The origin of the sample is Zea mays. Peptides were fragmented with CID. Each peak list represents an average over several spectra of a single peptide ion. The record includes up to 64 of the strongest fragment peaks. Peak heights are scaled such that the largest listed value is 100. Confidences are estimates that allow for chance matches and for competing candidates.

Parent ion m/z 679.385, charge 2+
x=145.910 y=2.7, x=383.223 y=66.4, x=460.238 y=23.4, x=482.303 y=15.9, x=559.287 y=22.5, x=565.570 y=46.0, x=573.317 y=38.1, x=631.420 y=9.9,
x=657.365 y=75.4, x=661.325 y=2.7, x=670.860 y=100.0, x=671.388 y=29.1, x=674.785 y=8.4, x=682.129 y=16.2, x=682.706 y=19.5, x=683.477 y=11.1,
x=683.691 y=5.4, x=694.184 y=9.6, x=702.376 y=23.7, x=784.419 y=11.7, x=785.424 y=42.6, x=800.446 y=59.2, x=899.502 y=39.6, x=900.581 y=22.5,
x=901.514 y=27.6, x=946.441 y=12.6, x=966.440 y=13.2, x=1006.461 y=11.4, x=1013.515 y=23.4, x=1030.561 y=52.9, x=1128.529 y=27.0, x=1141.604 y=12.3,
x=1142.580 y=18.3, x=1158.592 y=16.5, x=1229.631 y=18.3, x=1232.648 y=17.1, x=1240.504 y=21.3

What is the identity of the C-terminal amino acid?
It is arginine (R).

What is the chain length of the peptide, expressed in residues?
12 amino acid residues.

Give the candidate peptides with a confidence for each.
KAQMVVQVEAVR (secure, 99%)

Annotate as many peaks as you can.
573.317 is y5+, 657.365 is b6+, 670.860 is precursor-NH3++, 785.424 is b7+, 800.446 is y7+, 899.502 is y8+, 1013.515 is b9+, 1030.561 is y9+, 1158.592 is y10+, 1229.631 is y11+